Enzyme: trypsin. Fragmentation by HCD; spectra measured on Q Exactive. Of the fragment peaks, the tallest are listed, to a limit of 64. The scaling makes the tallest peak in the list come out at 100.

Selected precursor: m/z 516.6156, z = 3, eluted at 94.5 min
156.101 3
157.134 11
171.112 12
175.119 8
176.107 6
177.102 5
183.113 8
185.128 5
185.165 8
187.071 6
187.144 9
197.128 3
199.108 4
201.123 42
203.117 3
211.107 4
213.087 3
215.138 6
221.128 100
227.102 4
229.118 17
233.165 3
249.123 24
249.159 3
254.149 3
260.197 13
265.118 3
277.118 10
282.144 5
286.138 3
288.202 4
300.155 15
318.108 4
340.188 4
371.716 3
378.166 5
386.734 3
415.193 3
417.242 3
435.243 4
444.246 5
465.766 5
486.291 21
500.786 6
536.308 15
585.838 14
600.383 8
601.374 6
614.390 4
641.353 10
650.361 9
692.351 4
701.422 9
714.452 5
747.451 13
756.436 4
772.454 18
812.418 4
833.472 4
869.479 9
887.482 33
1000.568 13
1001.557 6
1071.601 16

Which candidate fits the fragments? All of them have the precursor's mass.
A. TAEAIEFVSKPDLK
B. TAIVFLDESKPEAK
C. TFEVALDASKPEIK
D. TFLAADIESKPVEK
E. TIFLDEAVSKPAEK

Result: C, TFEVALDASKPEIK. Matched b and y ions: 2 for A, 1 for B, 16 for C, 3 for D and 2 for E.

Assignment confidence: 99%
Fragment annotation: int. AL-CO 157.134, int. VA 171.112, int. AL 185.128, int. DA 187.071, int. PE-CO 199.108, int. EV-CO 201.123, int. EV-H2O 211.107, a2 221.128, int. PE 227.102, int. EV 229.118, b2 249.123, y2 260.197, int. FE 277.118, int. EVA-H2O 282.144, int. EVA 300.155, int. PEI 340.188, b3 378.166, y7(2+) 386.734, y8-H2O(2+) 435.243, y8(2+) 444.246, y4 486.291, y9(2+) 500.786, y10(2+) 536.308, y11(2+) 585.838, y5 614.390, y12-H2O(2+) 641.353, y12(2+) 650.361, b13-H2O(2+) 692.351, y6 701.422, y7 772.454, y8-H2O 869.479, y8 887.482, y9 1000.568, y10 1071.601